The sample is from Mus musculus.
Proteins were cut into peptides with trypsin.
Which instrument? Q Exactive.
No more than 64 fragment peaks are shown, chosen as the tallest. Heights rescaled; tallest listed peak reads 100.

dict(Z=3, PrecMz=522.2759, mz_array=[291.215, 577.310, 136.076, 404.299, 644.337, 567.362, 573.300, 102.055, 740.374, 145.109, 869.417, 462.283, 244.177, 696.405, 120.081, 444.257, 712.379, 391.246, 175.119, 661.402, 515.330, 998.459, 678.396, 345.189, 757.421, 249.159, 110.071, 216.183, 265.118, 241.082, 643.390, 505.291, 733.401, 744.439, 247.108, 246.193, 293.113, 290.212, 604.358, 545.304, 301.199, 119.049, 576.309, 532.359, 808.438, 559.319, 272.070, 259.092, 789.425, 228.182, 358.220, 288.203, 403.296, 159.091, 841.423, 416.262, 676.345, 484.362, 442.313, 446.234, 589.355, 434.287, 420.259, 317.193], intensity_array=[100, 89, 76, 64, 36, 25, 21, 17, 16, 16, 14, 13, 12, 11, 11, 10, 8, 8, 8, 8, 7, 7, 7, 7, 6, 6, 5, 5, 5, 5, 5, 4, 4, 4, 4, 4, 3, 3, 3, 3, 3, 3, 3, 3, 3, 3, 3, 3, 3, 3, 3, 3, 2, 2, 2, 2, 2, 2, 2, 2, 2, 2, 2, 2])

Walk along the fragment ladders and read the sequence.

In neutral form, the 3+ precursor at m/z 522.2759 has a mass of 1563.806 Da.

The y series is read from the C-terminus and starts from water plus a proton (19.018):
y1 291.215: +272.197 = K(+144.10)
y2 404.299: +113.084 = L/I
y3 567.362: +163.063 = Y
y4 696.405: +129.043 = E
Step from the final y ion to the whole peptide (MH+): 868.41 = a gap (residues unknown)

b series from the N-terminal end, starting value H+ (1.007):
b1 244.177: +243.170 = V with the terminal +144.10
b2 391.246: +147.069 = F
b3 462.283: +71.037 = A
b4 577.310: +115.027 = D
b5 740.374: +163.064 = Y
b6 869.417: +129.043 = E
b7 998.459: +129.042 = E
From the last b ion to the whole peptide (MH+, less water): 548.34 = a gap (residues unknown)

For the matched peptide, [iTRAQ4plex]-VFADYEEYIK[iTRAQ4plex], the calculated mass is 1563.806 Da. The mass differences alone cannot distinguish L from I.

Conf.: 0.99
Fragment annotation: 102.055 -> Imm-E, 120.081 -> Imm-F, 136.076 -> Imm-Y, 145.109 -> tag ion, 216.183 -> a1, 241.082 -> internal EE-H2O, 244.177 -> b1, 259.092 -> internal EE, 265.118 -> internal YE-CO, 291.215 -> y1, 293.113 -> internal YE, 391.246 -> b2, 404.299 -> y2, 434.287 -> a3, 462.283 -> b3, 567.362 -> y3, 577.310 -> b4, 678.396 -> y4-H2O, 696.405 -> y4, 712.379 -> a5, 740.374 -> b5, 841.423 -> a6, 869.417 -> b6, 998.459 -> b7